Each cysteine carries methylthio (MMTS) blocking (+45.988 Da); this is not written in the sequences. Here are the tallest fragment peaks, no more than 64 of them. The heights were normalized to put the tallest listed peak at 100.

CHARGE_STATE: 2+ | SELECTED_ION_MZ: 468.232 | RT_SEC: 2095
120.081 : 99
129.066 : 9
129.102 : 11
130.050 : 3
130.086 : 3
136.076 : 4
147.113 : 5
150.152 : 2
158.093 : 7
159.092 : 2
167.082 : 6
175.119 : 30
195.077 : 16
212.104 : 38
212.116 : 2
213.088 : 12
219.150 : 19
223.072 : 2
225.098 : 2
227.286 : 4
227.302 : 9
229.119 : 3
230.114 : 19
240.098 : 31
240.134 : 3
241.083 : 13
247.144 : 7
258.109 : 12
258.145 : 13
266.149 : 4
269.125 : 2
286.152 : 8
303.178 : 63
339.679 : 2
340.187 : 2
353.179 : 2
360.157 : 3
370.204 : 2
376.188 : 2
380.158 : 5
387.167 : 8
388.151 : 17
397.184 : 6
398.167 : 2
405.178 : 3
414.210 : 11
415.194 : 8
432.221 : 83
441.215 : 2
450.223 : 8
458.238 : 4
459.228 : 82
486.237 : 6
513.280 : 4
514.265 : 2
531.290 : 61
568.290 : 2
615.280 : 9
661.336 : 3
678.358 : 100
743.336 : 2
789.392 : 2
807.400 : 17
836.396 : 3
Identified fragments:
| m/z | ion |
|---|---|
| 175.119 | y1 |
| 303.178 | y2 |
| 432.221 | y3 |
| 531.290 | y4 |
| 266.149 | y4^2 |
| 678.358 | y5 |
| 339.679 | y5^2 |
| 807.400 | y6 |
| 258.109 | b2 |
| 405.178 | b3 |
| 158.093 | y1-17 |
| 286.152 | y2-17 |
| 414.210 | y3-18 |
| 415.194 | y3-17 |
| 513.280 | y4-18 |
| 514.265 | y4-17 |
| 661.336 | y5-17 |
| 789.392 | y6-18 |
| 240.098 | b2-18 |
| 241.083 | b2-17 |
| 387.167 | b3-18 |
| 388.151 | b3-17 |
| 486.237 | b4-18 |
| 615.280 | b5-18 |
| 743.336 | b6-18 |
| 230.114 | a2 |
| 459.228 | precursor-18^2 |
| 219.150 | int. FV-28 |
| 229.119 | int. VE |
| 247.144 | int. FV |
| 376.188 | int. EFV |
| 120.081 | immonium F |
Top hit: QEFVEQR (99%)
Calculated monoisotopic mass: 934.4508 Da
Explained intensity: 80%
Stretches of unproven order: none

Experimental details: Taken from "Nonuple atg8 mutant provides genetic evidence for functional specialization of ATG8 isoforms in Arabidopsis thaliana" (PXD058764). Sample from Arabidopsis thaliana. The sample: strain: Col-0; material: seedlings, 7-day-old; extract: streptavidin pull-down of biotinylated proteins, on-bead trypsin digest. The proteins had been digested by trypsin. MS2 spectra: HCD, acquired on Orbitrap Exploris 480.